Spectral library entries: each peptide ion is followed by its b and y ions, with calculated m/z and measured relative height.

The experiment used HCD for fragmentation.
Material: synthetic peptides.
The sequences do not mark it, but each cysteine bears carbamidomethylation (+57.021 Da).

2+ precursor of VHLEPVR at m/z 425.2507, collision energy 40
- 175.12   63 "y1"
- 237.13   79 "b2"
- 274.19   3 "y2"
- 350.22   10 "b3"
- 371.24   99 "y3"
- 375.72   29 "y6 2+"
- 479.26   1 "b4"
- 500.28   43 "y4"
- 576.31   1 "b5"
- 613.37   100 "y5"
- 750.43   5 "y6"

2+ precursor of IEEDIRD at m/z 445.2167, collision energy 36
- 243.13   10 "b2"
- 290.15   8 "y2"
- 403.23   100 "y3"
- 518.26   12 "y4"
- 647.30   30 "y5"
- 776.34   45 "y6"

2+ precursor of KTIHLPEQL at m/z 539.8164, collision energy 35
- 132.10   26 "y1"
- 230.15   5 "b2"
- 240.65   1 "b4 2+"
- 260.16   28 "y2"
- 297.19   5 "b5 2+"
- 343.23   7 "b3"
- 345.72   10 "b6 2+"
- 389.20   3 "y3"
- 410.24   27 "b7 2+"
- 474.27   31 "b8 2+"
- 480.29   43 "b4"
- 486.26   58 "y4"
- 593.38   100 "b5"
- 599.34   16 "y5"
- 690.43   5 "b6"
- 736.40   6 "y6"
- 819.47   41 "b7"
- 849.48   3 "y7"
- 947.53   12 "b8"
- 950.53   5 "y8"

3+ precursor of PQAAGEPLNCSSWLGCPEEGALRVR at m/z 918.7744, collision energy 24
- 175.12   2 "y1"
- 226.12   62 "b2"
- 297.16   34 "b3"
- 336.22   5 "y6 2+"
- 368.19   21 "b4"
- 400.74   2 "y7 2+"
- 425.21   4 "b5"
- 513.79   5 "y9 2+"
- 554.26   30 "b6"
- 622.31   4 "y11 2+"
- 671.43   2 "y6"
- 678.86   1 "y12 2+"
- 858.93   4 "y15 2+"
- 878.44   1 "b9"
- 938.94   4 "y16 2+"
- 995.96   5 "y17 2+"
- 1052.51   2 "y18 2+"
- 1101.03   85 "y19 2+"
- 1165.55   9 "y20 2+"
- 1194.07   40 "y21 2+"
- 1229.58   38 "y22 2+"
- 1265.10   100 "y23 2+"
- 1329.13   6 "y24 2+"

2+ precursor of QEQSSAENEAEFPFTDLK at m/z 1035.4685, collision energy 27
- 147.11   6 "y1"
- 258.11   15 "b2"
- 260.20   14 "y2"
- 375.22   10 "y3"
- 386.17   14 "b3"
- 473.20   4 "b4"
- 476.27   11 "y4"
- 560.23   3 "b5"
- 623.34   5 "y5"
- 631.27   2 "b6"
- 720.39   100 "y6"
- 760.31   3 "b7"
- 867.46   45 "y7"
- 906.92   6 "y16 2+"
- 996.50   19 "y8"
- 1067.54   33 "y9"
- 1074.43   4 "b10"
- 1196.58   14 "y10"
- 1203.48   7 "b11"
- 1310.63   30 "y11"
- 1350.54   6 "b12"
- 1439.67   23 "y12"
- 1510.71   20 "y13"
- 1597.74   14 "y14"
- 1684.77   17 "y15"
- 1812.83   4 "y16"